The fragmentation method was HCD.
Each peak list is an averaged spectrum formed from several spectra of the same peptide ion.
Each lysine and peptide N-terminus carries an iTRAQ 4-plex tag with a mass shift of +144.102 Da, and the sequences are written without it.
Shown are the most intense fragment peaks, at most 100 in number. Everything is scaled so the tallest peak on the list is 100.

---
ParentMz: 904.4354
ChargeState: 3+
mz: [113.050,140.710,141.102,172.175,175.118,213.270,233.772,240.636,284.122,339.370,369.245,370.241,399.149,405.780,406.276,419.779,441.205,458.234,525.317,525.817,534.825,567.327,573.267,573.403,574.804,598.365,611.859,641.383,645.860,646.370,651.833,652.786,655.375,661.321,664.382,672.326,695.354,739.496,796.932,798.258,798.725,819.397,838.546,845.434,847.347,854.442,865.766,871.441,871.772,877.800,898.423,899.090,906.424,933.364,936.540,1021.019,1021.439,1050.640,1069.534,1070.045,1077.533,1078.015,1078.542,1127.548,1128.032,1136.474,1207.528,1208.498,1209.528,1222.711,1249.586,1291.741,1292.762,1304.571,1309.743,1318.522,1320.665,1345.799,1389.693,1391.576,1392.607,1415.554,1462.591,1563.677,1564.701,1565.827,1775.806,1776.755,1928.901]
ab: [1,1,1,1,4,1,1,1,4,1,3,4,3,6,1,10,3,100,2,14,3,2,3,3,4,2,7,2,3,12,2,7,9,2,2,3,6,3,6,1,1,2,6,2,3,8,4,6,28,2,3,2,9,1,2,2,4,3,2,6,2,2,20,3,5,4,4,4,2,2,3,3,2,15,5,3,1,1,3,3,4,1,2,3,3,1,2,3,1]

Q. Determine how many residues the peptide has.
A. 22 residues in total.

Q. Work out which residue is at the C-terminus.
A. Arginine (R)

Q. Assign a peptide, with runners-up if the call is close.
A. RKPS[+79.9663]VPDTASPADDSFVDPGER - 0.99

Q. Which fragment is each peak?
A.
mz,ion
175.118,y1
284.122,internal-PAD
370.241,b4-98^2
399.149,internal-PADD
419.779,b5-98^2
441.205,y4-17
458.234,y4
525.817,b7-98^2
573.267,y5
573.403,b2
574.804,b7^2
611.859,b9-98^2
651.833,b9-18^2
652.786,y12^2
655.375,b10-98^2
672.326,y6
695.354,b10-18^2
739.496,b4-98
796.932,b13-98^2
819.397,y7
838.546,b5-98
854.442,b14-98^2
871.772,precursor-98^3
898.423,precursor-18^3
906.424,y8
936.540,b5
1021.019,b17-98^2
1021.439,y9
1050.640,b7-98
1078.542,b18-98^2
1127.548,b18^2
1128.032,b18^2 13C
1136.474,y10
1207.528,y11
1222.711,b9-98
1304.571,y12
1309.743,b10-98
1320.665,b9
1389.693,b10-18
1391.576,y13
1563.677,y15
1564.701,y15 13C
1775.806,y17

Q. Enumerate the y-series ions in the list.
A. y1, y4, y5, y6, y7, y8, y9, y10, y11, y12, y13, y15 and y17.

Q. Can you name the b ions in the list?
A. b2, b5, b7, b9 and b18.